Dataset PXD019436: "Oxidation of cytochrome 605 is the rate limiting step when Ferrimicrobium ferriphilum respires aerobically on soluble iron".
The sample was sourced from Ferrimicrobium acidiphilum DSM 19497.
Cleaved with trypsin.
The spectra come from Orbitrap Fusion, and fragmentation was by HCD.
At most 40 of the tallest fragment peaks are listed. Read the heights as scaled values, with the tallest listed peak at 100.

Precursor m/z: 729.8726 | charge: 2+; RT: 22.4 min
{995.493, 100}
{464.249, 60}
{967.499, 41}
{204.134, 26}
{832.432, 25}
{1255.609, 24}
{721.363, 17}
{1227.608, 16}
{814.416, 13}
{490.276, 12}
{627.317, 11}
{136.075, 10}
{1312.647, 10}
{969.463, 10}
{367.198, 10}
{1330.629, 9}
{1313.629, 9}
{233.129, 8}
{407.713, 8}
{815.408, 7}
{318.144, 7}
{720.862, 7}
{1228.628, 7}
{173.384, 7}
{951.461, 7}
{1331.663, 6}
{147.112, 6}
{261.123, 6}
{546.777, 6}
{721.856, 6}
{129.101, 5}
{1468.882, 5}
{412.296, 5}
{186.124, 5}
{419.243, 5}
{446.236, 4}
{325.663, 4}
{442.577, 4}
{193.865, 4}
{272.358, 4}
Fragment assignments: 129.101 (y1-H2O); 136.075 (Imm-Y); 147.112 (y1); 186.124 (y2-H2O); 204.134 (y2); 233.129 (int(YP-CO)); 261.123 (int(YP)); 318.144 (int(PYG)); 367.198 (y3); 407.713 (b8-H2O++); 419.243 (b3); 446.236 (y4-H2O); 464.249 (y4); 490.276 (b4); 546.777 (b10++); 627.317 (y5); 720.862 (parent-H2O++); 721.363 (parent-NH3++); 814.416 (b8-H2O); 832.432 (b8); 951.461 (y9-H2O); 967.499 (a9); 969.463 (y9); 995.493 (b9); 1227.608 (a11); 1255.609 (b11); 1312.647 (b12)
Best match: RVYAPGSTYPYGK (confidence 99%)
Calculated monoisotopic mass: 1457.7303 Da | Bonds covered: 7 of 12 | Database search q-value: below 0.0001 | Organism: Ferrimicrobium acidiphilum | Measured neutral mass: 1457.731 Da | Stretches of unproven order: R1-Y3, P5-T8